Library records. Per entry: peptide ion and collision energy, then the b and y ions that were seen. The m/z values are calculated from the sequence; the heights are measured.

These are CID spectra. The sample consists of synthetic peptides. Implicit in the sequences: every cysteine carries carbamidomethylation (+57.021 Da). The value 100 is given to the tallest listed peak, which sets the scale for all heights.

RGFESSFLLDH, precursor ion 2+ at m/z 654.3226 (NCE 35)
214.1299, 1 = b2
271.1037, 18 = y2
289.1401, 1 = b5^2
361.1983, 1 = b3
366.1898, 3 = y6^2
384.1878, 9 = y3
406.1903, 1 = b7^2
462.7323, 2 = b8^2
474.2271, 1 = y8^2
490.2408, 7 = b4
497.2718, 7 = y4
519.2744, 1 = b9^2
576.7878, 4 = b10^2
577.2729, 4 = b5
644.3402, 3 = y5
664.3049, 3 = b6
731.3723, 1 = y6
811.3734, 17 = b7
818.4043, 5 = y7
924.4574, 33 = b8
947.4469, 1 = y8
1037.5415, 56 = b9
1094.5153, 1 = y9
1151.5367, 2 = y10
1152.5684, 100 = b10

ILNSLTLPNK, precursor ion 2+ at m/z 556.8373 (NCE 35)
227.1754, 27 = b2
261.1557, 3 = y2
341.2183, 16 = b3
343.2158, 6 = y6^2
358.2085, 71 = y3
386.7318, 1 = y7^2
428.2504, 14 = b4
443.7533, 7 = y8^2
471.2926, 43 = y4
500.2953, 9 = y9^2
541.3344, 39 = b5
572.3402, 82 = y5
642.3821, 18 = b6
685.4243, 19 = y6
755.4662, 17 = b7
772.4564, 24 = y7
852.5189, 2 = b8
886.4993, 100 = y8
966.5618, 2 = b9
999.5833, 5 = y9

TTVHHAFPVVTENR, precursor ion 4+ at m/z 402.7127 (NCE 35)
145.0846, 1 = y2^2
175.1190, 6 = y1
203.1026, 6 = b2
209.6059, 1 = y3^2
216.4468, 1 = b6^3
220.1186, 1 = b4^2
260.1297, 23 = y4^2
265.4697, 1 = b7^3
288.6481, 4 = b5^2
289.1619, 8 = y2
297.8206, 1 = b8^3
302.1711, 1 = b3
309.6639, 7 = y5^2
324.1666, 2 = b6^2
330.8434, 3 = b9^3
359.1981, 3 = y6^2
363.8662, 15 = b10^3
390.5403, 3 = y10^3
397.5487, 1 = b11^3
397.7008, 1 = b7^2
418.2045, 15 = y3
436.2266, 1 = y11^3
439.2299, 1 = b4
440.5629, 2 = b12^3
446.2272, 5 = b8^2
469.2494, 2 = y12^3
478.5772, 1 = b13^3
481.2587, 1 = y8^2
495.7614, 100 = b9^2
502.9319, 3 = y13^3
516.7773, 1 = y9^2
519.2521, 39 = y4
545.2957, 62 = b10^2
576.2889, 3 = b5
585.3067, 1 = y10^2
595.8195, 3 = b11^2
618.3206, 4 = y5
647.3260, 1 = b6
653.8362, 1 = y11^2
660.3408, 1 = b12^2
703.3704, 1 = y12^2
717.3622, 1 = b13^2
717.3890, 1 = y6
753.8942, 1 = y13^2
794.3944, 1 = b7
891.4471, 1 = b8
990.5156, 1 = b9

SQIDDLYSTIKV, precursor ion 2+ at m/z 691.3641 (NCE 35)
216.0979, 40 = b2
246.1812, 35 = y2
329.1819, 22 = b3
359.2653, 7 = y3
412.2498, 1 = y7^2
444.2089, 9 = b4
460.3130, 20 = y4
527.2768, 2 = y9^2
547.3450, 65 = y5
559.2358, 12 = b5
583.8188, 5 = y10^2
632.8246, 10 = b11^2
647.8481, 5 = y11^2
672.3199, 26 = b6
710.4083, 41 = y6
823.4924, 14 = y7
835.3832, 36 = b7
922.4153, 11 = b8
938.5193, 20 = y8
1023.4630, 7 = b9
1053.5463, 78 = y9
1136.5470, 43 = b10
1166.6304, 100 = y10
1264.6420, 1 = b11